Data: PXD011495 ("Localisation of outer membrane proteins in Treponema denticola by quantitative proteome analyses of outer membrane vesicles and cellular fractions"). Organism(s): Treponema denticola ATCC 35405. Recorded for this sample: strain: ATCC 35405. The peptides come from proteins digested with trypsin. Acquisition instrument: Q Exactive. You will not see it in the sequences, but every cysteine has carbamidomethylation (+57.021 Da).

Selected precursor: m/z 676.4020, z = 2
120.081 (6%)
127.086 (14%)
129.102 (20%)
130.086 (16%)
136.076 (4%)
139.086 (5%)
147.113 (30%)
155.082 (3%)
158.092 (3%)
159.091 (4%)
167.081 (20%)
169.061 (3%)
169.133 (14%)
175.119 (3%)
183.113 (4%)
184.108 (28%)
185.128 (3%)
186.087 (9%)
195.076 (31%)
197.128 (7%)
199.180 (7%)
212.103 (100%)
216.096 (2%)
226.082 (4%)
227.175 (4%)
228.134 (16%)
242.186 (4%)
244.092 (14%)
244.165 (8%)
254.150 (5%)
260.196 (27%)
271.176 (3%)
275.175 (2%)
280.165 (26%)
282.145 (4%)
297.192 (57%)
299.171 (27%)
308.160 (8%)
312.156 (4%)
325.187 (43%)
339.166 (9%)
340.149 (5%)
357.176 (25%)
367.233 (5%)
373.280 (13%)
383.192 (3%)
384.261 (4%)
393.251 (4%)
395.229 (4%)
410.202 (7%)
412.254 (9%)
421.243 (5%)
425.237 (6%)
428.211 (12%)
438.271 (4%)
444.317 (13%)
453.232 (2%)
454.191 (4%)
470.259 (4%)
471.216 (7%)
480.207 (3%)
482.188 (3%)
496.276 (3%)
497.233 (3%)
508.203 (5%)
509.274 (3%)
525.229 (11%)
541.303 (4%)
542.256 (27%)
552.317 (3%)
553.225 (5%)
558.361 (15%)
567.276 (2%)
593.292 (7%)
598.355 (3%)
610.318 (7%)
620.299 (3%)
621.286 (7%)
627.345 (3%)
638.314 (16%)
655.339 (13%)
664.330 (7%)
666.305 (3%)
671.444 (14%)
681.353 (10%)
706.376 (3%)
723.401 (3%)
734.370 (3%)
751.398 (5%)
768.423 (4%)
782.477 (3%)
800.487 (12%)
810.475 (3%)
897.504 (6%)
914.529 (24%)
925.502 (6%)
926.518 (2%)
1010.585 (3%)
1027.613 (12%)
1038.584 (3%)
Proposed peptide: [+26.0157]-QGLLNELNAIIK 0.90
Modified residues: an acetaldehyde adduct on the N-terminus | Monoisotopic mass: 1350.7871 Da | Explained intensity: 67% | Bond coverage: 11 of 11 | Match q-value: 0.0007 | Protein match: V-type ATP synthase subunit E (atpE, Q73MX5) | Protein's organism: Treponema denticola | Observed mass: 1350.789 Da
Matched peaks: 127.086 -> a1, 129.102 -> y1-H2O, 130.086 -> y1-NH3, 147.113 -> y1, 155.082 -> b1, 158.092 -> internal NA-CO, 184.108 -> a2, 185.128 -> internal AI, 186.087 -> internal NA, 195.076 -> b2-NH3, 199.180 -> internal LL-CO, 212.103 -> b2, 216.096 -> internal NE-CO, 226.082 -> internal NE-H2O, 227.175 -> internal LL, 228.134 -> internal LN, 242.186 -> y2-H2O, 244.092 -> internal NE, 260.196 -> y2, 297.192 -> a3, 299.171 -> internal LNA, 308.160 -> b3-NH3, 325.187 -> b3, 339.166 -> internal LNE-H2O, 357.176 -> internal LNE, 373.280 -> y3, 412.254 -> internal LNAI, 421.243 -> b4-NH3, 428.211 -> internal ELNA, 438.271 -> b4, 444.317 -> y4, 470.259 -> internal LLNE, 471.216 -> internal NELN, 552.317 -> b5, 558.361 -> y5, 664.330 -> b6-NH3, 671.444 -> y6, 681.353 -> b6, 782.477 -> y7-H2O, 800.487 -> y7, 897.504 -> y8-NH3, 914.529 -> y8, 1010.585 -> y9-NH3, 1027.613 -> y9